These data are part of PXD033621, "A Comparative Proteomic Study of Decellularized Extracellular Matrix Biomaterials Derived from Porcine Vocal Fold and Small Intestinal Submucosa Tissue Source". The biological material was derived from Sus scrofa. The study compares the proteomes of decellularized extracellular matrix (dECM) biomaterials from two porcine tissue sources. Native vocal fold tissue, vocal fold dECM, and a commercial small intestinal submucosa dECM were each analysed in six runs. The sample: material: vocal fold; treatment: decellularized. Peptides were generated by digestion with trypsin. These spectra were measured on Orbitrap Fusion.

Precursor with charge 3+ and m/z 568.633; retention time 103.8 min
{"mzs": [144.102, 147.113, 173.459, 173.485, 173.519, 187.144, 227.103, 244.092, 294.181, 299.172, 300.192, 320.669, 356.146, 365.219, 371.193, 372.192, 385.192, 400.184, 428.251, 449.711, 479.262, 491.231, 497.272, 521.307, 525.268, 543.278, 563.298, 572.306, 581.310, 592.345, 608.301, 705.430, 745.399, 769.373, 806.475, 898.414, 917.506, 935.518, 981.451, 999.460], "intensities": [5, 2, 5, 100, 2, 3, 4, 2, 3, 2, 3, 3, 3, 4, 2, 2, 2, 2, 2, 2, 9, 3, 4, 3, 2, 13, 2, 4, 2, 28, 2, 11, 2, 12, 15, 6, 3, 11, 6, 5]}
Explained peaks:
m/z 147.113: y1
m/z 294.181: y2
m/z 365.219: y3
m/z 479.262: y4
m/z 592.345: y5
m/z 705.430: y6
m/z 806.475: y7
m/z 935.518: y8
m/z 581.310: y10^2+
m/z 300.192: b2
m/z 428.251: b4
m/z 543.278: b5
m/z 320.669: b6^2+
m/z 769.373: b7
m/z 385.192: b7^2+
m/z 898.414: b8
m/z 449.711: b8^2+
m/z 999.460: b9
m/z 917.506: y8-H2O
m/z 572.306: y10-H2O^2+
m/z 525.268: b5-H2O
m/z 981.451: b9-H2O
m/z 491.231: b9-H2O^2+
m/z 227.103: int PE
m/z 244.092: int GAD
m/z 299.172: int LNA
m/z 356.146: int PEE
Best hit: LK[+58.0055]GADPEETILNAFK [0.75]